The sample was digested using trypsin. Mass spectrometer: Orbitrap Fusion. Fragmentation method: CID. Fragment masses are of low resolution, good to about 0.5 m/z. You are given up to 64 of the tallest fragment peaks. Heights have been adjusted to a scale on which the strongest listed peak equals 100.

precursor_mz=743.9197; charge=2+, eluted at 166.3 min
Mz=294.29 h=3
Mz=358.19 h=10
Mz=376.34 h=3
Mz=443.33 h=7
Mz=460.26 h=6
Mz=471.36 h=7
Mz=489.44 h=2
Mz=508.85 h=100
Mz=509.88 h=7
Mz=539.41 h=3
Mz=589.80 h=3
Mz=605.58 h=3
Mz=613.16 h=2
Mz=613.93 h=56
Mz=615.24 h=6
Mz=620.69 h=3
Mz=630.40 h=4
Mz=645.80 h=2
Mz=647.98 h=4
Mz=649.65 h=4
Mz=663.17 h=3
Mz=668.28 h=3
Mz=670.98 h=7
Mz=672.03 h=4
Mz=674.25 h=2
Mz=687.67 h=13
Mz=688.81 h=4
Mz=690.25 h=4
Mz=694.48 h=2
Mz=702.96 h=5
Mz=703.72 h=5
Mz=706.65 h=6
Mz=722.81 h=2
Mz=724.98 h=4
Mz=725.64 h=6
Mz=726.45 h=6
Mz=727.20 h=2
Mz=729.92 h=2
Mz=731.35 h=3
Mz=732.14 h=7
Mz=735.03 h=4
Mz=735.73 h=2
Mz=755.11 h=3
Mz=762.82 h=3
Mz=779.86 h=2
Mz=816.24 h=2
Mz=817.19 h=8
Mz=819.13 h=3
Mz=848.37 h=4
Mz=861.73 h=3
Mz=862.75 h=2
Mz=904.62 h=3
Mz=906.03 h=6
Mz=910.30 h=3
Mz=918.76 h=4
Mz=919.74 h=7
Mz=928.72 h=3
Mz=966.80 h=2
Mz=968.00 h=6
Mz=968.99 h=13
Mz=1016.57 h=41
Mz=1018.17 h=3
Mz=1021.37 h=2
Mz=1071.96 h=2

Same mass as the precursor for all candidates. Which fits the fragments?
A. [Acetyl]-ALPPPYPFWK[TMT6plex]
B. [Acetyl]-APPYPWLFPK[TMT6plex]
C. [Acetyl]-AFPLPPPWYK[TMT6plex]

Candidate C. b and y ions matched in the spectrum: 3 for A, 8 for B and 12 for C.

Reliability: 99%
Marked peaks: 376.34 is y1; 539.41 is y2; 725.64 is y3; 1016.57 is y6; 508.85 is y6^2; 613.93 is y8^2; 687.67 is y9^2; 358.19 is b3; 471.36 is b4; 443.33 is a4